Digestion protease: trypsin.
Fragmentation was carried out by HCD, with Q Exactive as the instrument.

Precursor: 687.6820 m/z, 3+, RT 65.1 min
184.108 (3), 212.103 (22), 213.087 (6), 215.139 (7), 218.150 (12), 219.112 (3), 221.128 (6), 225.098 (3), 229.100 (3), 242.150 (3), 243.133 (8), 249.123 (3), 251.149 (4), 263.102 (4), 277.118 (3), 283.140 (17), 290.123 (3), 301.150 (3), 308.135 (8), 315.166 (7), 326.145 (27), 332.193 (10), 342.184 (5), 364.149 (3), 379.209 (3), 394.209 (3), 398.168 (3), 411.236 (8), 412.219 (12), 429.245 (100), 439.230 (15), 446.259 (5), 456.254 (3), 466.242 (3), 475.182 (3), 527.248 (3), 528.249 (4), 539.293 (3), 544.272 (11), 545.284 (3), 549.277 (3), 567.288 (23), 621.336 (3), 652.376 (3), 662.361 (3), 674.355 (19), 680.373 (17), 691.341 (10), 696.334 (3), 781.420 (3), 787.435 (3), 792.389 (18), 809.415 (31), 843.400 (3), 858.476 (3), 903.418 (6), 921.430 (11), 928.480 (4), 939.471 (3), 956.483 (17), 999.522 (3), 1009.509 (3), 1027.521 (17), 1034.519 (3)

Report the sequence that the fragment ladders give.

Precursor at m/z 687.6820 and 3+, hence neutral mass 2060.024 Da.

y ladder, starting at 19.018 for water plus a proton, read from the C-terminus:
y2 218.150: +199.132 = possibly A + K
y3 332.193: +114.043 = N
y4 429.245: +97.052 = P
y5 544.272: +115.027 = D
y6 691.341: +147.069 = F
y7 792.389: +101.048 = T
y8 921.430: +129.041 = E
y9 1034.519: +113.089 = L/I
Last y -> MH+ (whole peptide): 1026.51 = a stretch that the mass alone does not identify

b ladder, starting at 1.007 for a proton, read from the N-terminus:
b 326.145: +325.138 = a stretch that the mass alone does not identify
b 439.230: +113.085 = L/I
b 567.288: +128.058 = Q
b 680.373: +113.085 = L/I
b 809.415: +129.042 = E
b 956.483: +147.068 = F
b 1027.521: +71.038 = A

Combined: [325.138]LQLEFALETFDPN[199.132]. These steps give only the mass of each gap. Mass does not tell L from I, so L stands for either.

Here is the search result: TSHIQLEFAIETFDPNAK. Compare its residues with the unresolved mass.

- TSH: calculated 325.139, observed 325.138
- AK: calculated 199.132, observed 199.132
Total: 2060.021 Da calculated, 2060.024 Da from the precursor.

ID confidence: secure, 99%
Peak assignments:
218.150 → y2
332.193 → y3
429.245 → y4
544.272 → y5
691.341 → y6
792.389 → y7
921.430 → y8
1034.519 → y9
326.145 → b3
439.230 → b4
567.288 → b5
680.373 → b6
809.415 → b7
956.483 → b8
1027.521 → b9
315.166 → y3-NH3
411.236 → y4-H2O
412.219 → y4-NH3
527.248 → y5-NH3
903.418 → y8-H2O
308.135 → b3-H2O
549.277 → b5-H2O
662.361 → b6-H2O
1009.509 → b9-H2O
539.293 → a5
652.376 → a6
781.420 → a7
999.522 → a9
184.108 → int PN-CO
212.103 → int PN
213.087 → int DP
215.139 → int LE-CO
219.112 → int FA
221.128 → int TF-CO
225.098 → int SH
242.150 → int IQ
243.133 → int LE
249.123 → int TF
251.149 → int HI
263.102 → int FD
277.118 → int EF
283.140 → int PNA
364.149 → int TFD
379.209 → int HIQ
398.168 → int DPNA
466.242 → int SHIQ
Likely co-fragmented peptide: GGLGTMAIPMLADK [z=2] - y4 446.259, y6 674.355, y7 787.435, y8 858.476